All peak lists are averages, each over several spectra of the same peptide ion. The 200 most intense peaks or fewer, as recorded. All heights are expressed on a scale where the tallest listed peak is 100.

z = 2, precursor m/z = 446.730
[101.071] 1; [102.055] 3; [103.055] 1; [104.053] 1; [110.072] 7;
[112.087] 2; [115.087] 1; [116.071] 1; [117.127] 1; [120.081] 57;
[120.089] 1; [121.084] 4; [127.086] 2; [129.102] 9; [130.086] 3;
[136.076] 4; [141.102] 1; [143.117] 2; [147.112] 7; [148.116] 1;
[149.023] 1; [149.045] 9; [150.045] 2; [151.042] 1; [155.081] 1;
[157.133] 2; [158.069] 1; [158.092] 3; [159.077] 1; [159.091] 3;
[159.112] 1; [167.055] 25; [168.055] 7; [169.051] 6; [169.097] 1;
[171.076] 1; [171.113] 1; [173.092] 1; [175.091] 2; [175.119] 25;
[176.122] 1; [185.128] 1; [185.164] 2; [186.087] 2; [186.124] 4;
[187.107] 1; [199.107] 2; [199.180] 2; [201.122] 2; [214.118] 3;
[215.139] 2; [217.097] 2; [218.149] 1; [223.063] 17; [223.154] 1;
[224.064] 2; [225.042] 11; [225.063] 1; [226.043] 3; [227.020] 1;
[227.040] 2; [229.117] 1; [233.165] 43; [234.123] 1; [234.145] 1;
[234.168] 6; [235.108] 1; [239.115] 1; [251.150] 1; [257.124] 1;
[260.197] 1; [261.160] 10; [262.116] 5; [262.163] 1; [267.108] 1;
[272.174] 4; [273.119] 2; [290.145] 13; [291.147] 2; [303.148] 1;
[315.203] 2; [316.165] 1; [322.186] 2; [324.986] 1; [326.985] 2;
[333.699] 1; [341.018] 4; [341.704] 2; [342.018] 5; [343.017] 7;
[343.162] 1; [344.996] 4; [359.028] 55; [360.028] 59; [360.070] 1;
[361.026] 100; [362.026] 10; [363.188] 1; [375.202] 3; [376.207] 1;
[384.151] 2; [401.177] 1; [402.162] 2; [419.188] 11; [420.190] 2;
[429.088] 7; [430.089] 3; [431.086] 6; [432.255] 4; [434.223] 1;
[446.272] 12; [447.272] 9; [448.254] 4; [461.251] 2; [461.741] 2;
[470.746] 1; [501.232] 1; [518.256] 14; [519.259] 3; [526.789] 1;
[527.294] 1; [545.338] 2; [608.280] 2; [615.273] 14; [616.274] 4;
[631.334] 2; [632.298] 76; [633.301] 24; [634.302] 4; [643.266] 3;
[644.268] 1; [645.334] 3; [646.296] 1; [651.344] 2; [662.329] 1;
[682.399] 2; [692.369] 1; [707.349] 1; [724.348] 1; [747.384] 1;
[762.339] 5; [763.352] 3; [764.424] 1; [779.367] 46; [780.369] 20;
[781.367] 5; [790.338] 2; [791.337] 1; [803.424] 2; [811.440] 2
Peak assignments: 632.298 -> y5, 120.081 -> immonium F, 779.367 -> y6, 233.165 -> a2, 175.119 -> y1, 633.301 -> y5 iso1, 780.369 -> y6 iso1, 518.256 -> y4, 615.273 -> y5-NH3, 290.145 -> y2, 419.188 -> y3, 261.160 -> b2, 234.168 -> a2 iso1, 262.116 -> int. FN, 762.339 -> y6-NH3, 781.367 -> y6 iso2, 121.084 -> immonium F iso1, 186.124 -> int. NV-CO, 634.302 -> y5 iso2, 616.274 -> y5-NH3 iso1, 519.259 -> y4 iso1, 375.202 -> b3, 158.092 -> y1-NH3, 214.118 -> int. NV, 763.352 -> y6-NH3 iso1, 102.055 -> immonium E, 402.162 -> y3-NH3, 201.122 -> int. VE-CO, 273.119 -> y2-NH3, 420.190 -> y3 iso1, 112.087 -> immonium R-NH3, 291.147 -> y2 iso1, 176.122 -> y1 iso1, 401.177 -> y3-H2O, 262.163 -> b2 iso1, 229.117 -> int. VE, 343.162 -> int. NVE, 376.207 -> b3 iso1, 234.123 -> int. FN-CO, 501.232 -> y4-NH3
Ranking:
* IFNVEDR (very high, 99%)
Molecular formula: C39H61N11O13 | Explained intensity: 45% | Backbone bonds with an ion: 6 of 6

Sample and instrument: Organism: Escherichia coli. The peptide ions were fragmented by HCD.